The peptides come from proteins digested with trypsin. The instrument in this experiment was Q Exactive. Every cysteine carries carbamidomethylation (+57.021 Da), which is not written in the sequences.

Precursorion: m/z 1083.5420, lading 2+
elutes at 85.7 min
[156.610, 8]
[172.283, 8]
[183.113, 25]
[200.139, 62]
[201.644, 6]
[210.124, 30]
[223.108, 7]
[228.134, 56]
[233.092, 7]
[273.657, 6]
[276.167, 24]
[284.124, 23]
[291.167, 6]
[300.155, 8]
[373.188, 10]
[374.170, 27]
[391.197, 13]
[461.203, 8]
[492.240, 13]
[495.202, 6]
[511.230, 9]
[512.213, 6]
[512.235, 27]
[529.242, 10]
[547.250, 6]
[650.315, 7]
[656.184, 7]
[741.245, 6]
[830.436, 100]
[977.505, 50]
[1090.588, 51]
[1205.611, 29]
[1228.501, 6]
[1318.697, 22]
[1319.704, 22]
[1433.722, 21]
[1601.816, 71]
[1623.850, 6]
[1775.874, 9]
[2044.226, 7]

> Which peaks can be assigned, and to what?
y2 +TR (276.167) | y4 +SE (492.240) | y8 (830.436) | y9 +F (977.505) | y10 +I (1090.588) | y11 +D (1205.611) | y12 +I (1318.697) | y15 +PAD (1601.816) | y17 +SS (1775.874) | b2 +QV (228.134) | b3 +Y (391.197) | b2-H2O (210.124) | b3-H2O (373.188) | b3-NH3 (374.170) | b4-NH3 (461.203) | b5-H2O (547.250) | a2 (200.139) | int PAD (284.124) | int ADI (300.155) | int PADID (512.235) | y12 iso1 (1319.704)

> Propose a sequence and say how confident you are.
QVYSSPADIDIFPGAISETR
Posterior probability: 99%

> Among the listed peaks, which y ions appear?
y2, y4, y8, y9, y10, y11, y12, y15 and y17.